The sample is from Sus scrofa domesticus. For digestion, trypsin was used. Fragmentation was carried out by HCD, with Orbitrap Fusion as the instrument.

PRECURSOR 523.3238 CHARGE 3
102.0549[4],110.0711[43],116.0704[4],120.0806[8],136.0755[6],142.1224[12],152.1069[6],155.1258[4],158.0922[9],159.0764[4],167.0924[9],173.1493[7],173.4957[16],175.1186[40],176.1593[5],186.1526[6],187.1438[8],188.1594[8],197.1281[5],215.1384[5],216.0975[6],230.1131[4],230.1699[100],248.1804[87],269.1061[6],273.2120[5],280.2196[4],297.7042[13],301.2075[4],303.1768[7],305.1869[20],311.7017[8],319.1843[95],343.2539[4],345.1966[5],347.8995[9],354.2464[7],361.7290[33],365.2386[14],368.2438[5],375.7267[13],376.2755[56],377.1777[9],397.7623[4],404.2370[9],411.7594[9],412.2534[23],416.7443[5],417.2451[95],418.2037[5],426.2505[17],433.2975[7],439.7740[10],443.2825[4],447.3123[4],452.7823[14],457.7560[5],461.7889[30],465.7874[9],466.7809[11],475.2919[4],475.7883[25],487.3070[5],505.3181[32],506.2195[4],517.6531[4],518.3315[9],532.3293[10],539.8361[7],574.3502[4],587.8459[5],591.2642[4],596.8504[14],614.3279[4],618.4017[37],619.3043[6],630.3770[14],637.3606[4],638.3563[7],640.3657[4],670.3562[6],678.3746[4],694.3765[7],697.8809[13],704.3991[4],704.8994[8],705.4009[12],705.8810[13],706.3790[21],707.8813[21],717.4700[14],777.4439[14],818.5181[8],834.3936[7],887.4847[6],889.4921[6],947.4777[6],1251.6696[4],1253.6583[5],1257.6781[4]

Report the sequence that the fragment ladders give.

From precursor m/z 523.3238 and charge 3+, the neutral mass comes to 1566.950 Da.

y series (read from the C-terminus; start 19.018, water plus a proton):
y1 376.2755: +357.2577 = K(+229.16)
y2 505.3181: +129.0426 = E
y3 618.4017: +113.0836 = L/I
y4 717.4700: +99.0683 = V
y5 818.5181: +101.0481 = T
Subtract the last y ion from the whole peptide (MH+): 749.44 = a gap, not read here

From a start of one proton (1.007), the b ions read from the N-terminal end:
b1 301.2075: +300.2002 = A with the terminal +229.16
b3 443.2825: +142.0750 = a mass that would fit A + A
b4 637.3606: +194.0781 = H(+57.02)

From b 637.3606, y 818.5181 and the neutral mass: 113.09 = L/I

Reading, N- to C-terminus: [+229.1629]-A(142.0750 Da)H[+57.0215]LTVLEK[+229.1629] (unresolved stretches are given as masses). L = Leu or Ile.

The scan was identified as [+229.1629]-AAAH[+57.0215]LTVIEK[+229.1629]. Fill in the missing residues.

AA weighs 142.074, for the gap of 142.0750.
Its calculated mass is 1566.950 Da, and the precursor gives 1566.950.

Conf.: 90%
Identified fragments:
* 102.0549 = imm(E)
* 110.0711 = imm(H)
* 230.1699 = cleaved tag
* 273.2120 = a1
* 301.2075 = b1
* 319.1843 = b4^2
* 375.7267 = b5^2
* 376.2755 = y1
* 417.2451 = b6-H2O^2
* 426.2505 = b6^2
* 443.2825 = b3
* 466.7809 = b7-H2O^2
* 475.7883 = b7^2
* 487.3070 = y2-H2O
* 505.3181 = y2
* 517.6531 = p-NH3^3
* 532.3293 = b8^2
* 587.8459 = b9-H2O^2
* 596.8504 = b9^2
* 618.4017 = y3
* 637.3606 = b4
* 717.4700 = y4
* 818.5181 = y5